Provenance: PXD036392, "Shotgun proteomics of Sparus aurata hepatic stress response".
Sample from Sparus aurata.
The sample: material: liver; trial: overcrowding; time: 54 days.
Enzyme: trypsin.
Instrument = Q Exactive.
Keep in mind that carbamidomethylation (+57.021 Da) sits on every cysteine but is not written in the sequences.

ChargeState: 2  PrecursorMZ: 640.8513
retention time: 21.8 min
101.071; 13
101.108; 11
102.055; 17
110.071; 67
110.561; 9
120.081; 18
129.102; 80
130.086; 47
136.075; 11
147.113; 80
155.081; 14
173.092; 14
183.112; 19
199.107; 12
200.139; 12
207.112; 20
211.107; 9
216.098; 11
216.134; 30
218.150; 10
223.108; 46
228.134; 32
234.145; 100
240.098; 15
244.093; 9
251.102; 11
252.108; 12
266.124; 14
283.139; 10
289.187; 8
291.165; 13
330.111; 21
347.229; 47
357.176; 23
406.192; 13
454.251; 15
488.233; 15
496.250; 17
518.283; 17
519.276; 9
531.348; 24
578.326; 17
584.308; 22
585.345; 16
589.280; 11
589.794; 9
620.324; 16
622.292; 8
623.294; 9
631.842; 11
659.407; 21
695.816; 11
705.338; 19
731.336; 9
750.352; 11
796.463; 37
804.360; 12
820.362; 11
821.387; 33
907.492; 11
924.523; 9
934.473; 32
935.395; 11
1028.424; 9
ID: LNEQHQAILSK (99%)
Modified residues: none
Elemental formula: C55H93N17O18
Calculated mass: 1279.6884 Da
Error: -0.3 ppm
Bonds covered: 10 of 10
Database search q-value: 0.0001
Labelled peaks:
101.071; 13 "Imm-Q"
101.108; 11 "Imm-K"
102.055; 17 "Imm-E"
110.071; 67 "Imm-H"
110.561; 9 "?"
120.081; 18 "?"
129.102; 80 "y1-H2O"
130.086; 47 "y1-NH3"
136.075; 11 "?"
147.113; 80 "y1"
155.081; 14 "?"
173.092; 14 "?"
183.112; 19 "?"
199.107; 12 "?"
200.139; 12 "a2"
207.112; 20 "?"
211.107; 9 "b2-NH3"
216.098; 11 "internal NE-CO"
216.134; 30 "y2-H2O"
218.150; 10 "?"
223.108; 46 "?"
228.134; 32 "b2"
234.145; 100 "y2"
240.098; 15 "?"
244.093; 9 "internal NE"
251.102; 11 "?"
252.108; 12 "?"
266.124; 14 "internal QH"
283.139; 10 "?"
289.187; 8 "?"
291.165; 13 "?"
330.111; 21 "?"
347.229; 47 "y3"
357.176; 23 "b3"
406.192; 13 "?"
454.251; 15 "y8-NH3^2"
488.233; 15 "?"
496.250; 17 "?"
518.283; 17 "y9-H2O^2"
519.276; 9 "?"
531.348; 24 "y5"
578.326; 17 "?"
584.308; 22 "y10^2"
585.345; 16 "?"
589.280; 11 "?"
589.794; 9 "?"
620.324; 16 "?"
622.292; 8 "b5"
623.294; 9 "?"
631.842; 11 "precursor-H2O^2"
659.407; 21 "y6"
695.816; 11 "?"
705.338; 19 "?"
731.336; 9 "?"
750.352; 11 "b6"
796.463; 37 "y7"
804.360; 12 "b7-NH3"
820.362; 11 "?"
821.387; 33 "b7"
907.492; 11 "y8-NH3"
924.523; 9 "y8"
934.473; 32 "b8"
935.395; 11 "?"
1028.424; 9 "?"
Likely also present: EAM(ox)DDGEIDGSK [z=2] - y3 = 291.165, y4 = 406.192, y5 = 519.276, y7 = 705.338, y8 = 820.362, y9 = 935.395